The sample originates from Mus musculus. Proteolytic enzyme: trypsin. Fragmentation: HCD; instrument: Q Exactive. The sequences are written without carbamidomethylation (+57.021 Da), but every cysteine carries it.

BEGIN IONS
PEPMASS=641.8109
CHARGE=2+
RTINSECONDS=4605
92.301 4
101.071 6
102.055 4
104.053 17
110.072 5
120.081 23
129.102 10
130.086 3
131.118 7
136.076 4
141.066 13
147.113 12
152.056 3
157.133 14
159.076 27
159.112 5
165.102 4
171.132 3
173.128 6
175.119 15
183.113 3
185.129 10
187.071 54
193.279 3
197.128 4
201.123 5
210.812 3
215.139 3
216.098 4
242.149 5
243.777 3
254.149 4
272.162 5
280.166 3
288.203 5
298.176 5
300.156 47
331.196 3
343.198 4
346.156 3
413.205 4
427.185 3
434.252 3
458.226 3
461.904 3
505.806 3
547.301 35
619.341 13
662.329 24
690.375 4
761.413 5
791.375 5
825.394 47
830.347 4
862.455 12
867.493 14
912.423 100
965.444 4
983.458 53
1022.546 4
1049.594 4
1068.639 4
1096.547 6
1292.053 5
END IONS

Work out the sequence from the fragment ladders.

Since the precursor at m/z 641.8109 has charge 2+, its neutral mass is 1281.607 Da.

We read the y series from the C-terminus, starting from water plus a proton (19.018):
y1 175.119: +156.101 = R
y2 288.203: +113.084 = L/I
y4 547.301: +259.098 = a gap that fits C(+57.02) + V, or M + Q (order open)
y5 662.329: +115.028 = D
y6 825.394: +163.065 = Y
y7 912.423: +87.029 = S
y8 983.458: +71.035 = A
y9 1096.547: +113.089 = L/I
Delta (MH+ - last y): 186.07 = a gap that fits W, or A + D, or E + G (order open)

b series, read from the N-terminus, starting from a proton (1.007):
b ion 187.071: +186.064 = a gap that fits W, or A + D, or E + G (order open)
b ion 300.156: +113.085 = L/I
b ion 458.226: +158.070 = a gap that fits A + S, or G + T (order open)

Reading, N- to C-terminus: (186.064 Da)LASYD(259.098 Da)LR (unresolved stretches are given as masses). I and L are not distinguished.

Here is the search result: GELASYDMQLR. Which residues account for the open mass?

186.064 = GE (calculated 186.064)
259.098 = MQ (calculated 259.099)
Calculated mass 1281.602 Da; observed 1281.607 Da.

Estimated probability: 99%
Peaks accounted for:
y(7)	912.42
b(2)	187.07
y(8)	983.46
b(3)	300.16
y(6)	825.39
y(4)	547.30
a(2)	159.08
y(5)	662.33
Imm-M	104.05
y(1)	175.12
int(LA-CO)	157.13
int(LA)	185.13
y(9)	1096.55
Imm-Q	101.07
int(QL)	242.15
y(2)	288.20
a(3)	272.16
y(8)-H2O	965.44
Imm-Y	136.08
y(6)++	413.21
Imm-E	102.06
b(5)	458.23